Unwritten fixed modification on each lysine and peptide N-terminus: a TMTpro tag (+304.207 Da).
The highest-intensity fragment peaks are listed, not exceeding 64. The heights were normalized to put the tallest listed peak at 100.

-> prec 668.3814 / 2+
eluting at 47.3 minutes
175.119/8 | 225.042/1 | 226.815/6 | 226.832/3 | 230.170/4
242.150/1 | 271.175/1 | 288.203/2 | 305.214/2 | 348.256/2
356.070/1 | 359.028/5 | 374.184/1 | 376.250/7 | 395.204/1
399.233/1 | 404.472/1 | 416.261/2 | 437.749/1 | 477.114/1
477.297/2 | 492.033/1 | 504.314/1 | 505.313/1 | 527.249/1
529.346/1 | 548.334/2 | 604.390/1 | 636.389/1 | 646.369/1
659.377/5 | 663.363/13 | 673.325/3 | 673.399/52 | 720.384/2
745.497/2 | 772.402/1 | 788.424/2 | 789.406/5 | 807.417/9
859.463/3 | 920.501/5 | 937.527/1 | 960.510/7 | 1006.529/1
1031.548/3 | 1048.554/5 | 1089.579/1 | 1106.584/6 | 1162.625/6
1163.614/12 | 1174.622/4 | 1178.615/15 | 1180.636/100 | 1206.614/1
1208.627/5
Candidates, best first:
  ATADGSLQIR | 99%
Modifications: only the fixed ones
Calculated monoisotopic mass: 1334.7479 Da
Bonds covered: 9 of 9
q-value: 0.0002
Protein: VWFA domain-containing protein (Bd0412, Q6MQP8)
Precursor neutral mass: 1334.748 Da
Fragment matches: 175.119 -> y1, 288.203 -> y2, 416.261 -> y3, 529.346 -> y4, 673.399 -> y6, 788.424 -> y7, 859.463 -> y8, 960.510 -> y9, 376.250 -> b1, 477.297 -> b2, 548.334 -> b3, 663.363 -> b4, 720.384 -> b5, 807.417 -> b6, 920.501 -> b7, 1048.554 -> b8, 271.175 -> y2-NH3, 399.233 -> y3-NH3, 789.406 -> b6-H2O, 348.256 -> a1, 659.377 -> prec-H2O 2+, 242.150 -> int(LQ), 305.214 -> intact tag

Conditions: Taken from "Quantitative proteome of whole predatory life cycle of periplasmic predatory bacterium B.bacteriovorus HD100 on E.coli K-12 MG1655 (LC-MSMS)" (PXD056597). This one is from Bdellovibrio bacteriovorus HD100. The sample: strain: HD100 and K-12 MG1655; material: cell pellet; genotype: wild type; medium: Ca/HEPES buffer. Proteins were subjected to digestion with trypsin. The measurements were made on Orbitrap Fusion Lumos.